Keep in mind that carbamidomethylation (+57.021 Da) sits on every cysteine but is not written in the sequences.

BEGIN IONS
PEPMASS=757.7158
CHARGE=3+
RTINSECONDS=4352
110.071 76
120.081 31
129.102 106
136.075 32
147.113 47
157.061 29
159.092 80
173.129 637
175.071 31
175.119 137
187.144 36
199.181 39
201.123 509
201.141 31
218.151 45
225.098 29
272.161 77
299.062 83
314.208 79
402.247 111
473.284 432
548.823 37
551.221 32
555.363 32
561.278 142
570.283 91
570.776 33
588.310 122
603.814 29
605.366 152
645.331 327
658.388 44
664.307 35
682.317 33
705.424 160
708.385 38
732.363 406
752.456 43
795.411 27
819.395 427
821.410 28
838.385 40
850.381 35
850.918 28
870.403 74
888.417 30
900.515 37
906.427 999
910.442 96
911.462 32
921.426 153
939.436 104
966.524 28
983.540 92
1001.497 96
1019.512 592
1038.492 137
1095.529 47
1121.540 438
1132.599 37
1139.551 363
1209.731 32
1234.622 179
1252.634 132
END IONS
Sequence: TVAWLHSDQTILSSSGDAGGLR [confident]
Modifications: none
Monoisotopic mass: 2270.1291 Da
Precursor mass error: -1.6 ppm
Intensity explained: 80%
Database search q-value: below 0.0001
Protein match: Serine-threonine kinase receptor-associated protein (A0A3Q7FUV3)
Protein positions: 162-183
Protein's organism: Solanum lycopersicum
Measured neutral mass: 2270.126 Da
Order not shown by the fragments: T1-V2, W4-L5, G19-L21
Assignments: imm H 110.07 | SS-H2O internal 157.06 | imm W 159.09 | a2 173.13 | SS internal 175.07 | y1 175.12 | b2 201.12 | HS internal 225.10 | b3 272.16 | ILS internal 314.21 | y4 402.25 | y5 473.28 | b10-H2O^2+ 561.28 | b10^2+ 570.28 | y6 588.31 | y7 645.33 | b6 708.39 | y8 732.36 | b7 795.41 | y9 819.40 | y17^2+ 850.92 | y10-H2O 888.42 | y10 906.43 | b8 910.44 | y11-H2O 1001.50 | y11 1019.51 | b9 1038.49 | b10-H2O 1121.54 | y12 1132.60 | b10 1139.55 | b11-H2O 1234.62 | b11 1252.63

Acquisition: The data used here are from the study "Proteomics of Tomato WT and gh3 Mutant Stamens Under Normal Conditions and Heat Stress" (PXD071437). Taxonomy: Solanum lycopersicum. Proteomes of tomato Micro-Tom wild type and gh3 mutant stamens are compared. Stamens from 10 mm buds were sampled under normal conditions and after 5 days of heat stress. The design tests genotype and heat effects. Digestion: trypsin. Mass spectrometer: Q Exactive.